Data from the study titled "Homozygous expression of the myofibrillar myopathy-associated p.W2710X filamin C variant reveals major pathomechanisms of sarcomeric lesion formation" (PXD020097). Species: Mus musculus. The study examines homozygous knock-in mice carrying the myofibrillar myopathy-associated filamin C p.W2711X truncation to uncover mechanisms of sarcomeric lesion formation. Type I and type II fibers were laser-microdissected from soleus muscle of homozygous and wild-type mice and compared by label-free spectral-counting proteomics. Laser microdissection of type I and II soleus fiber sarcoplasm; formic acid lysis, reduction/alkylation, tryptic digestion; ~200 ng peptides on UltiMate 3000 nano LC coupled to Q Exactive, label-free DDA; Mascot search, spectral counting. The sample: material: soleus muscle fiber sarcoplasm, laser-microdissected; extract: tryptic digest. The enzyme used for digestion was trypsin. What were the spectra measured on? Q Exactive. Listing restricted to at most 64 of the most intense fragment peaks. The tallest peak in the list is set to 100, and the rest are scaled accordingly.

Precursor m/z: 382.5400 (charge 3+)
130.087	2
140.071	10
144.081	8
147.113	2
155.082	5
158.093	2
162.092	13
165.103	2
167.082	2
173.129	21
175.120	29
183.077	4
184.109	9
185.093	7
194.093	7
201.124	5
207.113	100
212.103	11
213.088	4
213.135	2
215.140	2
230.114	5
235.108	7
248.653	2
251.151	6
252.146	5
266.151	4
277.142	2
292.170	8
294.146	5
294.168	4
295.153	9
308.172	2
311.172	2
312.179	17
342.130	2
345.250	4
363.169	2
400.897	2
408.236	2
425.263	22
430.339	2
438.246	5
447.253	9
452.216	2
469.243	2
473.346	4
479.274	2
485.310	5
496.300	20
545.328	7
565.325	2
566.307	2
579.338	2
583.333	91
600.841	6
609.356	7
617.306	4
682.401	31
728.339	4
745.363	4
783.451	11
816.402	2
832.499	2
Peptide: SFQTVSALHR
Confidence: 0.99
Not ruled out: nothing close
PTMs: none
Theoretical neutral mass: 1144.5989 Da
Precursor error: -0.6 ppm
Intensity explained: 72%
Backbone bonds with an ion: 8 of 9
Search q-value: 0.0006
Observed mass: 1144.598 Da
Peptide ends: one end was not made by the enzyme
Residues the ladder does not order: S1-F2
Fragment ions:
- y_1 +R, 175.120
- y_2 +H, 312.179
- y_3 +L, 425.263
- y_3++, 213.135
- y_4 +A, 496.300
- y_4++, 248.653
- y_5 +S, 583.333
- y_5++, 292.170
- y_6 +V, 682.401
- y_7 +T, 783.451
- b_2 +SF, 235.108
- b_3 +Q, 363.169
- y_1-NH3, 158.093
- y_2-H2O, 294.168
- y_2-NH3, 295.153
- y_3-NH3, 408.236
- y_4-NH3, 479.274
- y_5-H2O, 565.325
- y_5-NH3, 566.307
- y_8-H2O++, 447.253
- a_2, 207.113
- int TV-CO, 173.129
- int TV, 201.124
- int QT-H2O, 212.103
- int QT, 230.114
- int LH, 251.151